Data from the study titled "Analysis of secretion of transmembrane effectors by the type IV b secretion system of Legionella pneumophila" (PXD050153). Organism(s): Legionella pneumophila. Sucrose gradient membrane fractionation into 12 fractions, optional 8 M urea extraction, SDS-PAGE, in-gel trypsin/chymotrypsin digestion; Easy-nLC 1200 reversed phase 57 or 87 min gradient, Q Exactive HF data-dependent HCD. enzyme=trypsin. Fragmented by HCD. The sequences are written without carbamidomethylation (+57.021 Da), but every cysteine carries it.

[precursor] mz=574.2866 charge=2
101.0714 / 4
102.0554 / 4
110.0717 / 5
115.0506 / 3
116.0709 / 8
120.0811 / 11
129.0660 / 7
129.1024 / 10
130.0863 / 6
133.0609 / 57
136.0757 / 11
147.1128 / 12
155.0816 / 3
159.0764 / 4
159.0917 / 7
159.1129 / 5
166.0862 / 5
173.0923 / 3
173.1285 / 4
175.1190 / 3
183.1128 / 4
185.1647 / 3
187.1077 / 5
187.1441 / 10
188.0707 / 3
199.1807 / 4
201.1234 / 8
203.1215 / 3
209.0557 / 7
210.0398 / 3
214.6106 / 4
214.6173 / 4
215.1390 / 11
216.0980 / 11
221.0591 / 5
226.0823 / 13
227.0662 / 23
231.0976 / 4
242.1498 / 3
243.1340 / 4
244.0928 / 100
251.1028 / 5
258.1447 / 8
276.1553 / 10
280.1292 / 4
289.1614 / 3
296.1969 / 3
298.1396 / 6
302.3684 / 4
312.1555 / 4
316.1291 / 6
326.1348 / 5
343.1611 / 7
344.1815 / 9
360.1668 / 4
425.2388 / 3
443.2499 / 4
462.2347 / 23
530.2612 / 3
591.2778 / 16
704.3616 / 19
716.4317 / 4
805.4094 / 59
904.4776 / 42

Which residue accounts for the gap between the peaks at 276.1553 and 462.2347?
The spacing of 186.0794 matches tryptophan (W), whose residue mass is 186.0793.

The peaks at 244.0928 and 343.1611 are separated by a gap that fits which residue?
The gap equals 99.0683 and corresponds to valine (V), which has a residue mass of 99.0684.

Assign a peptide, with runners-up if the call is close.
DQVTLEWEK
Confidence: high
Next best: none close

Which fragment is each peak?
244.09 -> b2; 805.41 -> y6; 904.48 -> y7; 227.07 -> b2-NH3; 462.23 -> y3; 704.36 -> y5; 591.28 -> y4; 226.08 -> b2-H2O; 147.11 -> y1; 216.10 -> a2; 215.14 -> TL internal; 276.16 -> y2; 129.10 -> y1-H2O; 187.14 -> TL-CO internal; 344.18 -> TLE internal; 201.12 -> VT internal; 258.14 -> y2-H2O; 343.16 -> b3; 159.09 -> imm W; 316.13 -> EW internal; 130.09 -> y1-NH3; 326.13 -> b3-NH3; 243.13 -> LE internal; 173.13 -> VT-CO internal; 102.06 -> imm E; 443.25 -> VTLE internal; 183.11 -> VT-H2O internal; 101.07 -> imm Q; 530.26 -> TLEW internal

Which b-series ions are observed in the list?
b2 and b3.

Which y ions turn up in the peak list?
y1, y2, y3, y4, y5, y6 and y7.